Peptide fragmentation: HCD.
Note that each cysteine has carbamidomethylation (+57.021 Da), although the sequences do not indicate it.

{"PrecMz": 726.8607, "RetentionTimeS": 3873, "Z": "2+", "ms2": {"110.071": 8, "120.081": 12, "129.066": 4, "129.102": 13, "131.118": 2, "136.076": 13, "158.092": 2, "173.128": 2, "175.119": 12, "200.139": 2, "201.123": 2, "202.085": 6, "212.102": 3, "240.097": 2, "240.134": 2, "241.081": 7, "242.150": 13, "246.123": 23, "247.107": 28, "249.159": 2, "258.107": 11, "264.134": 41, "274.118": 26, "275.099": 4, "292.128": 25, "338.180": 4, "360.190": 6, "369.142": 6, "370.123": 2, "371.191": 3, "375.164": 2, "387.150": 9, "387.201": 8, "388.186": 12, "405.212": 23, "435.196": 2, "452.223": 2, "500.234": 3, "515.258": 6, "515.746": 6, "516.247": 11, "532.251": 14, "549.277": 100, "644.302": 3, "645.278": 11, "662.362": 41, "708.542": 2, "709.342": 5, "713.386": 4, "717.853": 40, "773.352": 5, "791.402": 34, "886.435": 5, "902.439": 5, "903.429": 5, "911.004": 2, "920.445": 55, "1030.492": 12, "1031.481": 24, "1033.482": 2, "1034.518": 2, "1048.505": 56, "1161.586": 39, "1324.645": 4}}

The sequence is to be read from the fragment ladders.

Precursor (2+) at m/z 726.8607: neutral mass 1451.707 Da.

y ladder as read from the C-terminus, with water plus a proton (19.018) as the base:
y1 175.119: +156.101 = R
y2 338.180: +163.061 = Y
y3 452.223: +114.043 = N
y4 549.277: +97.054 = P
y5 662.362: +113.085 = L/I
y6 791.402: +129.040 = E
y7 920.445: +129.043 = E
y8 1048.505: +128.060 = Q
y9 1161.586: +113.081 = L/I
y10 1324.645: +163.059 = Y
From the final y ion to the full peptide (MH+): 128.07 = Q

b series | from N-terminus | start H+ (1.007):
b2 292.128: +291.121 = a gap that may be Q + Y (this step gives no order)
b3 405.212: +113.084 = L/I

The peptide in the match is QYIQEEIPNYR, at 1451.704 Da by calculation. The ladders do not distinguish L from I.

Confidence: 99%
Explained peaks: 175.119: y1 +R | 338.180: y2 +Y | 452.223: y3 +N | 549.277: y4 +P | 662.362: y5 +I | 791.402: y6 +E | 920.445: y7 +E | 1048.505: y8 +Q | 1161.586: y9 +I | 1324.645: y10 +Y | 292.128: b2 +QY | 405.212: b3 +I | 158.092: y1-NH3 | 435.196: y3-NH3 | 532.251: y4-NH3 | 902.439: y7-H2O | 903.429: y7-NH3 | 1030.492: y8-H2O | 1031.481: y8-NH3 | 515.746: y8-H2O++ | 274.118: b2-H2O | 275.099: b2-NH3 | 387.201: b3-H2O | 388.186: b3-NH3 | 515.258: b4-H2O | 516.247: b4-NH3 | 644.302: b5-H2O | 645.278: b5-NH3 | 773.352: b6-H2O | 886.435: b7-H2O | 264.134: a2 | 717.853: prec-H2O++ | 212.102: internal-PN | 240.097: internal-QE-H2O | 242.150: internal-IQ | 258.107: internal-QE | 369.142: internal-QEE-H2O | 371.191: internal-IQE | 375.164: internal-PNY | 387.150: internal-QEE | 500.234: internal-IQEE | 136.076: imm. Y